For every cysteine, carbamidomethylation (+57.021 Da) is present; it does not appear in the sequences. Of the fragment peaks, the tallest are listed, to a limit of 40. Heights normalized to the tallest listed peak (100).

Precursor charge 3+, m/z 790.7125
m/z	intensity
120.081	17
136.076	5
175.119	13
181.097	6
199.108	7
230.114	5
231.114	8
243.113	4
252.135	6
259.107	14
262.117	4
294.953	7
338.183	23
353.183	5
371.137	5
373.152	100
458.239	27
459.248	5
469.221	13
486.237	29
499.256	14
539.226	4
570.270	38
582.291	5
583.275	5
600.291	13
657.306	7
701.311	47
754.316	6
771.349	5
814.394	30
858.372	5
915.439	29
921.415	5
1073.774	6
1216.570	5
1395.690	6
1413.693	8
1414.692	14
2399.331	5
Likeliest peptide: [Gln->pyro-Glu]-QFNLNGNSVPTATQTLMTMYR
Reliability: confident
Competing matches: -
Molecular formula: C102H160N28O33S2 | Intensity explained: 81% | Bond coverage: 14 of 20 | Protein's organism: Homo sapiens | Precursor neutral mass: 2369.116 Da | Order not shown by the fragments: Q1-F2, N5-G6, P10-Q14
Labelled peaks:
mz,ion
175.12,y1 +R
338.18,y2 +Y
469.22,y3 +M
570.27,y4 +T
701.31,y5 +M
814.39,y6 +L
915.44,y7 +T
1413.69,y12
259.11,b2 +[Gln->pyro-Glu]-QF
373.15,b3 +N
486.24,b4 +L
657.31,b6 +NG
771.35,b7 +N
858.37,b8 +S
1395.69,y12-H2O
754.32,b7-NH3
231.11,a2
458.24,a4
181.10,PT-H2O internal
199.11,PT internal
230.11,TQ internal
262.12,FN internal
120.08,F immonium
136.08,Y immonium

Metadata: The material is from Homo sapiens. Peptides were produced with trypsin as the protease. The spectra were recorded with HCD fragmentation.